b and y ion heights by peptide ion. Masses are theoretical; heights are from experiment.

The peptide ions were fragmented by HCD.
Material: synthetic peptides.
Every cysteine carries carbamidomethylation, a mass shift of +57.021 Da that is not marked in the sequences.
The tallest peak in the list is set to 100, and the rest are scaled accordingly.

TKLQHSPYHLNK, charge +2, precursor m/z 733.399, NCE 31
[147.11:23] <y1>
[230.15:59] <b2>
[261.16:100] <y2>
[343.23:35] <b3>
[374.24:38] <y3>
[471.29:17] <b4>
[498.26:18] <y8++>
[511.30:35] <y4>
[546.78:45] <b9++>
[603.32:47] <b10++>
[608.35:69] <b5>
[618.83:58] <y10++>
[660.35:75] <b11++>
[682.88:21] <y11++>
[695.38:39] <b6>
[771.41:95] <y6>
[858.45:91] <y7>
[955.50:16] <b8>
[995.51:93] <y8>
[1092.56:43] <b9>
[1123.56:25] <y9>
[1205.64:66] <b10>
[1236.65:32] <y10>

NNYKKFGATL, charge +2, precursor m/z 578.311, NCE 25
[132.10:12] <y1>
[229.09:100] <b2>
[233.15:60] <y2>
[304.19:5] <y3>
[392.16:53] <b3>
[462.24:6] <b8++>
[464.27:27] <y8++>
[508.28:15] <y5>
[512.76:62] <b9++>
[521.29:79] <y9++>
[636.37:55] <y6>
[648.35:9] <b5>
[764.47:74] <y7>
[795.41:12] <b6>
[852.44:7] <b7>
[923.47:26] <b8>
[927.53:75] <y8>
[1024.52:6] <b9>

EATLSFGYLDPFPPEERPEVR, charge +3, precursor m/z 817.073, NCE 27
[175.12:3] <y1>
[201.09:6] <b2>
[274.19:7] <y2>
[302.13:13] <b3>
[393.22:1] <y6++>
[403.23:1] <y3>
[415.22:3] <b4>
[500.28:1] <y4>
[502.25:3] <b5>
[506.26:3] <y8++>
[554.79:17] <y9++>
[628.33:2] <y10++>
[649.32:1] <b6>
[656.38:2] <y5>
[676.85:100] <y11++>
[706.34:1] <b7>
[734.36:16] <y12++>
[785.43:2] <y6>
[790.91:19] <y13++>
[869.40:1] <b8>
[872.44:14] <y14++>
[900.95:51] <y15++>
[974.48:36] <y16++>
[975.47:17] <b17++>
[1018.00:45] <y17++>
[1074.54:9] <y18++>
[1097.52:1] <b10>
[1108.57:1] <y9>
[1125.07:5] <y19++>
[1160.58:1] <y20++>

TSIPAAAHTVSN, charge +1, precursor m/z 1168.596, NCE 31
[557.27:100] <y5>
[612.34:13] <b7>
[628.30:29] <y6>
[699.34:22] <y7>
[749.39:56] <b8>
[850.44:81] <b9>
[867.43:94] <y9>
[949.51:41] <b10>
[1036.54:28] <b11>

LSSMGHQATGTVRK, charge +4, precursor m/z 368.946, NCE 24
[147.11:3] <y1>
[201.12:12] <b2>
[252.17:4] <y4++>
[280.68:8] <y5++>
[303.21:3] <y2>
[331.20:4] <y6++>
[333.19:2] <y9+++>
[352.20:7] <y10+++>
[366.72:2] <y7++>
[395.88:16] <y11+++>
[402.28:9] <y3>
[424.89:29] <y12+++>
[430.75:6] <y8++>
[453.90:35] <y13+++>
[499.28:22] <y9++>
[503.33:11] <y4>
[527.79:88] <y10++>
[560.35:49] <y5>
[593.31:100] <y11++>
[636.83:42] <y12++>
[661.40:29] <y6>
[732.44:23] <y7>
[860.49:23] <y8>

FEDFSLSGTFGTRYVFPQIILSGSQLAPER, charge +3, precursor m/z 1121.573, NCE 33
[175.12:25] <y1>
[277.12:29] <b2>
[304.16:1] <y2>
[392.15:60] <b3>
[401.21:55] <y3>
[472.25:30] <y4>
[539.21:7] <b4>
[585.34:15] <y5>
[626.25:7] <b5>
[713.39:8] <y6>
[723.34:3] <b13++>
[739.33:5] <b6>
[754.93:7] <y14++>
[800.43:12] <y7>
[826.36:3] <b7>
[828.46:4] <y15++>
[854.40:4] <b15++>
[857.45:62] <y8>
[927.94:3] <b16++>
[944.48:100] <y9>
[1037.58:6] <y18++>
[1040.49:7] <b18++>
[1057.56:72] <y10>
[1097.04:5] <b19++>
[1116.61:20] <y20++>
[1170.65:59] <y11>
[1190.14:10] <y21++>
[1240.67:7] <y22++>
[1269.18:40] <y23++>
[1283.73:23] <y12>
[1312.70:48] <y24++>
[1369.24:17] <y25++>
[1412.75:22] <y26++>
[1486.29:5] <y27++>
[1508.84:31] <y14>
[1543.80:9] <y28++>
[1608.73:3] <b14>
[1655.91:10] <y15>
[1707.80:10] <b15>
[1854.87:17] <b16>

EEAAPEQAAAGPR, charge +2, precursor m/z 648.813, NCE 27
[175.12:1] <y1>
[259.09:9] <b2>
[272.17:1] <y2>
[329.19:6] <y3>
[330.13:20] <b3>
[335.69:1] <y7++>
[400.23:4] <y4>
[401.17:11] <b4>
[448.73:49] <y9++>
[471.27:5] <y5>
[484.25:10] <y10++>
[498.22:1] <b5>
[519.77:1] <y11++>
[542.30:6] <y6>
[584.29:1] <y12++>
[627.26:1] <b6>
[670.36:7] <y7>
[755.32:1] <b7>
[799.41:4] <y8>
[826.36:1] <b8>
[896.46:100] <y9>
[967.50:9] <y10>
[1025.45:1] <b11>
[1038.53:9] <y11>

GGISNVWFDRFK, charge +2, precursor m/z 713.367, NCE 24
[147.11:7] <y1>
[228.13:9] <b3>
[294.18:7] <y2>
[315.17:9] <b4>
[429.21:6] <b5>
[450.28:29] <y3>
[499.27:2] <y7++>
[528.28:27] <b6>
[556.29:9] <y8++>
[565.31:10] <y4>
[599.80:50] <y9++>
[656.35:7] <y10++>
[684.86:2] <y11++>
[712.38:37] <y5>
[714.36:24] <b7>
[861.43:2] <b8>
[898.46:100] <y6>
[976.45:12] <b9>
[997.53:21] <y7>
[1111.57:16] <y8>
[1132.55:7] <b10>
[1198.60:13] <y9>
[1279.62:10] <b11>

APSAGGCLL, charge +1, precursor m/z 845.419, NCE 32
[132.10:4] <y1>
[169.10:52] <b2>
[245.19:15] <y2>
[256.13:100] <b3>
[327.17:53] <b4>
[384.19:37] <b5>
[405.22:18] <y3>
[441.21:43] <b6>
[519.26:8] <y5>
[590.30:19] <y6>
[601.24:79] <b7>
[677.33:11] <y7>
[714.32:52] <b8>
[774.38:79] <y8>

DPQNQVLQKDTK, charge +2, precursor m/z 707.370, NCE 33
[147.11:11] <y1>
[213.09:10] <b2>
[248.16:51] <y2>
[341.15:8] <b3>
[363.19:16] <y3>
[455.19:11] <b4>
[491.28:19] <y4>
[526.28:1] <b9++>
[537.30:3] <y9++>
[583.25:12] <b5>
[601.33:12] <y10++>
[619.34:14] <y5>
[634.32:2] <b11++>
[649.86:100] <y11++>
[682.32:14] <b6>
[732.43:31] <y6>
[795.40:5] <b7>
[831.49:21] <y7>
[923.46:3] <b8>
[959.55:13] <y8>
[1051.55:11] <b9>
[1073.59:36] <y9>
[1166.58:12] <b10>
[1201.65:7] <y10>
[1267.63:2] <b11>